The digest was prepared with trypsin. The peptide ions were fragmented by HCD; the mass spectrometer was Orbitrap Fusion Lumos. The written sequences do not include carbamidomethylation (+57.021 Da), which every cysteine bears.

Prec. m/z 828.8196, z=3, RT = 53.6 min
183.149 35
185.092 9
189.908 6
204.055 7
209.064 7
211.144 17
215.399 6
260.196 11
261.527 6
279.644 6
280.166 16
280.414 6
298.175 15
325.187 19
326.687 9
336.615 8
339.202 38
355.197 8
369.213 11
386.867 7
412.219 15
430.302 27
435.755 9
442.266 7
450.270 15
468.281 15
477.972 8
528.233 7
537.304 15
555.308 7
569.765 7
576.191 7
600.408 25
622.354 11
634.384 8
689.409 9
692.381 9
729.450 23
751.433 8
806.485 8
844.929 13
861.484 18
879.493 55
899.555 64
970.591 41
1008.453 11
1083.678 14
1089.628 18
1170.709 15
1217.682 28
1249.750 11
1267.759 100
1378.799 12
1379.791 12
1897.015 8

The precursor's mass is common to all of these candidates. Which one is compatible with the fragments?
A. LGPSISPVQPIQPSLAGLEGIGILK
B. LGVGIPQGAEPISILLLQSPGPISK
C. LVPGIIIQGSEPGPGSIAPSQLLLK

A - LGPSISPVQPIQPSLAGLEGIGILK. Ion matches (b and y): 17 for A, 0 for B and 2 for C.

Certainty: firm
Labelled peaks:
ion	m/z
int. PI-CO	183.149
int. PS	185.092
int. PI	211.144
y2	260.196
int. PSI-H2O	280.166
int. PSI	298.175
int. PVQ	325.187
int. QPI	339.202
b4	355.197
int. PSLA	369.213
int. SPVQ	412.219
y4	430.302
b5-H2O	450.270
b5	468.281
b6-H2O	537.304
b6	555.308
y6	600.408
y13 2+	634.384
y14-H2O 2+	689.409
y7	729.450
b8	751.433
b9-H2O	861.484
b9	879.493
y9	899.555
y10	970.591
y11	1083.678
b11	1089.628
y12	1170.709
b12	1217.682
y13-H2O	1249.750
y13	1267.759
y14-NH3	1378.799
y14-NH3 13C	1379.791